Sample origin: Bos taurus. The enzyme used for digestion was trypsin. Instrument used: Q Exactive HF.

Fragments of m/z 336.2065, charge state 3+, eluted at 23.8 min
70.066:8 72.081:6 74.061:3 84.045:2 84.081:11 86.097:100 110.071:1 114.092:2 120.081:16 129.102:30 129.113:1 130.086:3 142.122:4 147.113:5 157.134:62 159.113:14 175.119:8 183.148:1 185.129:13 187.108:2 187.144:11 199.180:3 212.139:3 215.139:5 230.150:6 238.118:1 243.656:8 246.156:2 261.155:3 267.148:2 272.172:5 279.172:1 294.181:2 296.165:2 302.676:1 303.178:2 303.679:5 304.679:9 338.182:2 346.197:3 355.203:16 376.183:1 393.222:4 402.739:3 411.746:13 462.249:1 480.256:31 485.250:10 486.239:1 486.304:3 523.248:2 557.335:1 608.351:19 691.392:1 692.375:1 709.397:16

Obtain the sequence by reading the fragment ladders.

From precursor m/z 336.2065 and charge 3+, the neutral mass comes to 1005.598 Da.

y-ion series, C-terminus onward, starting at 19.018 (water plus a proton):
y1 175.119: +156.101 = R
y2 246.156: +71.037 = A
y3 393.222: +147.066 = F
y4 480.256: +87.034 = S
y5 608.351: +128.095 = K
y6 709.397: +101.046 = T
What remains between the final y ion and the whole peptide (MH+)? 297.21 = a stretch of undetermined residues

Reading, N- to C-terminus: [gap 297.21]TKSFAR (unresolved stretches are given as masses).

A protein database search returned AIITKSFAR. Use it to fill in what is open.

AII accounts for the 297.21 gap (calc. 297.205).
The whole peptide comes to 1005.597 Da, against 1005.598 measured.

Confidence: secure, 99%
Annotation: 86.097 [imm(L/I)], 157.134 [a(2)], 480.256 [y(4)], 608.351 [y(5)], 120.081 [imm(F)], 709.397 [y(6)], 355.203 [y(6) 2+], 411.746 [y(7) 2+], 185.129 [b(2)], 84.081 [imm(K-NH3)], 187.144 [internal-IT-CO], 304.679 [y(5) 2+], 175.119 [y(1)], 230.150 [internal-TK], 215.139 [internal-IT], 393.222 [y(3)], 346.197 [y(6)-H2O 2+], 74.061 [imm(T)], 402.739 [y(7)-H2O 2+], 212.139 [internal-TK-H2O], 296.165 [y(5)-NH3 2+], 246.156 [y(2)], 462.249 [y(4)-H2O], 129.113 [imm(R)], 692.375 [y(6)-NH3], 691.392 [y(6)-H2O]